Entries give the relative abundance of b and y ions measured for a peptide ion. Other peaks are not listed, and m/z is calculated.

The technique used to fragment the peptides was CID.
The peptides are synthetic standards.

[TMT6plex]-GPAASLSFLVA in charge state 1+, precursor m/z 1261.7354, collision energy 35
Peak: 455.2816 / 3 "b3"
Peak: 526.3187 / 5 "b4"
Peak: 613.3507 / 9 "b5"
Peak: 726.4348 / 14 "b6"
Peak: 813.4668 / 20 "b7"
Peak: 960.5352 / 29 "b8"
Peak: 975.5510 / 5 "y10"
Peak: 1073.6193 / 90 "b9"
Peak: 1172.6876 / 100 "b10"

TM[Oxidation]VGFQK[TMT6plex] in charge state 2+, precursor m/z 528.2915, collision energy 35
Peak: 249.0903 / 41 "b2"
Peak: 348.1588 / 32 "b3"
Peak: 354.7157 / 2 "y4^2"
Peak: 376.2757 / 65 "y1"
Peak: 404.2499 / 30 "y5^2"
Peak: 405.1802 / 17 "b4"
Peak: 477.7676 / 11 "y6^2"
Peak: 504.3343 / 72 "y2"
Peak: 552.2487 / 26 "b5"
Peak: 651.4027 / 25 "y3"
Peak: 680.3073 / 18 "b6"
Peak: 708.4242 / 74 "y4"
Peak: 807.4926 / 100 "y5"

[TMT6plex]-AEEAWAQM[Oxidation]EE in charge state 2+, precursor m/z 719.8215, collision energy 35
Peak: 277.1030 / 17 "y2"
Peak: 301.2073 / 1 "b1"
Peak: 424.1384 / 37 "y3"
Peak: 430.2499 / 5 "b2"
Peak: 552.1970 / 37 "y4"
Peak: 559.2925 / 14 "b3"
Peak: 623.2341 / 72 "y5"
Peak: 630.3297 / 42 "b4"
Peak: 809.3134 / 34 "y6"
Peak: 816.4089 / 100 "b5"
Peak: 880.3505 / 9 "y7"
Peak: 887.4460 / 70 "b6"
Peak: 1009.3931 / 4 "y8"
Peak: 1015.5046 / 75 "b7"
Peak: 1138.4358 / 2 "y9"
Peak: 1162.5400 / 41 "b8"
Peak: 1291.5826 / 1 "b9"